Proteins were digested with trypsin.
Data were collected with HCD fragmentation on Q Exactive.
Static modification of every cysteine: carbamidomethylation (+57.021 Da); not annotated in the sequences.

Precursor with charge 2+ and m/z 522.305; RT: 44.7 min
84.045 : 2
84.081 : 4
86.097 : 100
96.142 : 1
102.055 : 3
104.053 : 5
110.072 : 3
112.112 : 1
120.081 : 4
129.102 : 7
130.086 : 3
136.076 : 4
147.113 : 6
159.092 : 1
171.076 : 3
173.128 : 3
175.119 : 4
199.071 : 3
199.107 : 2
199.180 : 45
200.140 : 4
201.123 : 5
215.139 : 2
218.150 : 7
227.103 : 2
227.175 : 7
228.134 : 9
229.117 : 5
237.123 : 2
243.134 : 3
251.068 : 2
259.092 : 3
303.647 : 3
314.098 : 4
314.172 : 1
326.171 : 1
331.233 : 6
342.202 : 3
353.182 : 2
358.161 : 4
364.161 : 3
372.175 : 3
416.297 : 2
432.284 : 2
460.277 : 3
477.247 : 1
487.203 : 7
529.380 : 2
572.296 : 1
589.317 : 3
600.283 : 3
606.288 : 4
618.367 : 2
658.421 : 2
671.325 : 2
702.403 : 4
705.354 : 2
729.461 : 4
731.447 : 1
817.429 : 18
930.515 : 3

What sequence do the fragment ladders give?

From precursor m/z 522.305 and charge 2+, the neutral mass comes to 1042.595 Da.

The y-ion series, read from the C-terminus, with a start of 19.018 (water plus a proton):
y1 147.113: +128.095 = K
y2 218.150: +71.037 = A
y3 331.233: +113.083 = L/I
y4 460.277: +129.044 = E
y5 589.317: +129.040 = E
y6 702.403: +113.086 = L/I
y7 817.429: +115.026 = D
y8 930.515: +113.086 = L/I
Remainder from the last y ion to MH+: 113.09 = L/I

b series, reading in from the N-terminus, initial value a proton (1.007):
b2 227.175: +226.168 = perhaps L/I + L/I
b3 342.202: +115.027 = D

Result: LIDLEELAK, 1042.591 Da (calculated). Telling L from I takes more than these masses.

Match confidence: 99%
Peak labels: 84.045 -> E-H2O immonium; 84.081 -> K-NH3 immonium; 86.097 -> L/I immonium; 102.055 -> E immonium; 129.102 -> y1-H2O; 130.086 -> y1-NH3; 147.113 -> y1; 199.180 -> a2; 200.140 -> y2-H2O; 201.123 -> y2-NH3; 215.139 -> int(LE-CO); 218.150 -> y2; 227.175 -> b2; 229.117 -> int(ID); 243.134 -> int(LE); 259.092 -> int(EE); 314.172 -> int(ELA); 331.233 -> y3; 342.202 -> b3; 358.161 -> int(DLE); 372.175 -> int(LEE); 460.277 -> y4; 487.203 -> int(DLEE); 572.296 -> y5-NH3; 589.317 -> y5; 702.403 -> y6; 817.429 -> y7; 930.515 -> y8